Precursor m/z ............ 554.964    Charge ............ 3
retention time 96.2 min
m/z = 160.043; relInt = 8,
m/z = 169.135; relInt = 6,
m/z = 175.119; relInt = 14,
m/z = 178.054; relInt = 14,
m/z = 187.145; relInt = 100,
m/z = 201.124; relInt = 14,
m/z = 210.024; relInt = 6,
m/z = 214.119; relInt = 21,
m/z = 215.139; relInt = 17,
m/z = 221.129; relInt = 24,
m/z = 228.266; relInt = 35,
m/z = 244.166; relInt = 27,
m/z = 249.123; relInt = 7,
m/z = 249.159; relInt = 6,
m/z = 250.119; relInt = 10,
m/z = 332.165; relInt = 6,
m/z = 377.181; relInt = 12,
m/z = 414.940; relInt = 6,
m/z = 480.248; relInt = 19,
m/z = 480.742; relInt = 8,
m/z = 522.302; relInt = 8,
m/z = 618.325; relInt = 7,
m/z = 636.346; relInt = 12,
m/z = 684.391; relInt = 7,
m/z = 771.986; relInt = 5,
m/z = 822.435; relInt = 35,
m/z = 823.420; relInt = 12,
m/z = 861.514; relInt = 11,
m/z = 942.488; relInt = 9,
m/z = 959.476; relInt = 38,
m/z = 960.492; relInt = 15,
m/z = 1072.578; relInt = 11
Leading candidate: TIVNYIHWNFISR
Chance of being right: 50%
Other possibilities: TIVNYIHWNFLSR 50%
The sequence fits with Ile and with Leu.
Peak assignments for the leading candidate:
175.119	y1
522.302	y4
636.346	y5
822.435	y6
959.476	y7
480.248	y7 2+
1072.578	y8
618.325	y9 2+
215.139	b2
187.145	a2
201.124	internal IS
214.119	internal VN
377.181	internal VNY

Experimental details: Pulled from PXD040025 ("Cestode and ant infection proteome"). The specimen is from Temnothorax nylanderi. Proteins were cut into peptides with trypsin. The fragmentation method was HCD, and the measurements were made on Q Exactive HF.